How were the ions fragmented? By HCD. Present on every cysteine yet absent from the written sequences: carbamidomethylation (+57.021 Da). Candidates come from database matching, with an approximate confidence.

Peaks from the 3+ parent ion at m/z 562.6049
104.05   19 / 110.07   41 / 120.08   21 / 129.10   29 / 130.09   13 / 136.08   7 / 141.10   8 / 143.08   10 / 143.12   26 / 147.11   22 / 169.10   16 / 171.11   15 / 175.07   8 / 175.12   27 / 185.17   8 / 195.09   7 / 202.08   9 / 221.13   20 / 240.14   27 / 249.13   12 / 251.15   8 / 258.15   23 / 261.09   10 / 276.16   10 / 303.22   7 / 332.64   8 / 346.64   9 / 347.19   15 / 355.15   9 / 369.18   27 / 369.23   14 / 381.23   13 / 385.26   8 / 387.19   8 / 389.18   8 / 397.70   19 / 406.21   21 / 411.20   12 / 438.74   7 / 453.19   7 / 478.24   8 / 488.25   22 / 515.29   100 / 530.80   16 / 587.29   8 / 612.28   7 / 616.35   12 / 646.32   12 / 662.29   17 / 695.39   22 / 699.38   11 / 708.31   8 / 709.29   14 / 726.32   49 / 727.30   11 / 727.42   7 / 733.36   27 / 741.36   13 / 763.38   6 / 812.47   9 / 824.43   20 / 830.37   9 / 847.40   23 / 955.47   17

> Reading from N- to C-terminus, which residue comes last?
The residue is lysine (K).

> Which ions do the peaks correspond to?
147.11 (y1 +K); 276.16 (y2 +E); 347.19 (y3 +A); 515.29 (y5 +PA); 258.15 (y5^2+); 646.32 (y6 +M); 733.36 (y7 +S); 847.40 (y8 +N); 175.07 (b2 +SS); 411.20 (b4 +VH); 612.28 (b6 +SN); 726.32 (b7 +N); 129.10 (y1-18); 130.09 (y1-17); 830.37 (y8-17); 708.31 (b7-18); 709.29 (b7-17); 355.15 (b7-17^2+); 141.10 (PA-28 internal); 143.08 (AA internal); 169.10 (PA internal); 202.08 (SN internal); 240.14 (PAA internal); 369.18 (PAAE internal); 453.19 (HSNN internal); 104.05 (imm(M)); 110.07 (imm(H))

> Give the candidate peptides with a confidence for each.
1. SSVHSNNLNSMPAAEK - almost certain

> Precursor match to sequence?
m/z calculated: 562.6019. Resulting error: +5.3 ppm.

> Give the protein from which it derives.
Transport and Golgi organization protein 1 homolog (MIA3, Q5JRA6), residues 497 to 512.